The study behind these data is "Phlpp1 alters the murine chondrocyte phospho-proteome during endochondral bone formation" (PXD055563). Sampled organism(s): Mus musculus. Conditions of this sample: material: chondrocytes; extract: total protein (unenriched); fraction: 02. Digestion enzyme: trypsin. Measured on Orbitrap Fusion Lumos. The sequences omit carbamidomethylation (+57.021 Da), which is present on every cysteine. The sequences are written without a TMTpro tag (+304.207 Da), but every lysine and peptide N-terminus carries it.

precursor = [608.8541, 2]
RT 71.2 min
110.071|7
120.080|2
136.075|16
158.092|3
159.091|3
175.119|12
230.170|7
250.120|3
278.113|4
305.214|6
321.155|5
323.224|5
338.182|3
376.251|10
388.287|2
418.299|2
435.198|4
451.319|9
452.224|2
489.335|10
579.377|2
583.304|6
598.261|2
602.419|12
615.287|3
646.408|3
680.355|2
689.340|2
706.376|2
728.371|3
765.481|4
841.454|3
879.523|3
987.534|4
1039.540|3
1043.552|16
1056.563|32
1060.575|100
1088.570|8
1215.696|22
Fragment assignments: 136.075 [imm. Y], 158.092 [y(1)-NH3+], 175.119 [y(1)+], 305.214 [intact tag], 321.155 [y(2)-NH3+], 338.182 [y(2)+], 376.251 [b(1)+], 435.198 [y(3)-NH3+], 452.224 [y(3)+], 489.335 [b(2)+], 598.261 [y(4)-NH3+], 602.419 [b(3)+], 615.287 [y(4)+], 728.371 [y(5)+], 765.481 [b(4)+], 841.454 [y(6)+], 879.523 [b(5)+]
Match: AILYNYR
P(correct): 99%
Explained intensity: 29%; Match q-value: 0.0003; Organism: Bos taurus